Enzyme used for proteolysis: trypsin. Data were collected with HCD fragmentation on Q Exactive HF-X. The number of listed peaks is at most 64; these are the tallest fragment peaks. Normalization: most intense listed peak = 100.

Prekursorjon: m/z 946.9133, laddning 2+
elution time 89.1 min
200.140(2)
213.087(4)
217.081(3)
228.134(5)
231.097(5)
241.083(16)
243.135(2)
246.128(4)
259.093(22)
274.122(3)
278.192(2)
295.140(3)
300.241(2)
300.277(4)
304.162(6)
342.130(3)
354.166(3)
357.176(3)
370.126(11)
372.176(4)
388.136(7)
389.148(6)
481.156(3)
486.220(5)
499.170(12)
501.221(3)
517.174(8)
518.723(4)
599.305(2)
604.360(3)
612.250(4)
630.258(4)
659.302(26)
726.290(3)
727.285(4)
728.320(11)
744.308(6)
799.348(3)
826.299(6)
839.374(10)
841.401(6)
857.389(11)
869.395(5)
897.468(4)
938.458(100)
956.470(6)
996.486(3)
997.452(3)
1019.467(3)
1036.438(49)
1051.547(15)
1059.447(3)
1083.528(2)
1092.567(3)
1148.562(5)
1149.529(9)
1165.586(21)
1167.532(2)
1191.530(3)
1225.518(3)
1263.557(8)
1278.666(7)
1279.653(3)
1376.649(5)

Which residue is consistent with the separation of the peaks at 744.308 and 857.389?
Taking the difference yields 113.081, in agreement with leucine or isoleucine (L/I), residue mass 113.084.

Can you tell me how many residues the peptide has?
A total of 15 residues.

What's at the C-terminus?
Arginine, written R.

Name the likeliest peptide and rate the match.
EEEELNLPIS[Phospho]PEEER 0.99

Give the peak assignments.
mz,ion
938.458,y8-H3PO4
1036.438,y8
659.302,y5
259.093,b2
1165.586,y10-H3PO4
241.083,b2-H2O
1051.547,y9-H3PO4
499.170,b4-H2O
370.126,b3-H2O
857.389,b7
728.320,y6-H3PO4
839.374,b7-H2O
1149.529,y9
1263.557,y10
517.174,b4
388.136,b3
1278.666,y11-H3PO4
826.299,y6
841.401,y7-H3PO4
304.162,y2
744.308,b6
1376.649,y11
228.134,internal LN
486.220,internal EELN
231.097,a2
630.258,b5
727.285,b6-NH3
518.723,y8++
372.176,internal EEL
612.250,b5-H2O
357.176,internal ELN
726.290,b6-H2O
354.166,internal EEL-H2O
501.221,internal EEEL
200.140,internal LN-CO
243.135,internal EL

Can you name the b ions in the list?
b2, b3, b4, b5, b6 and b7.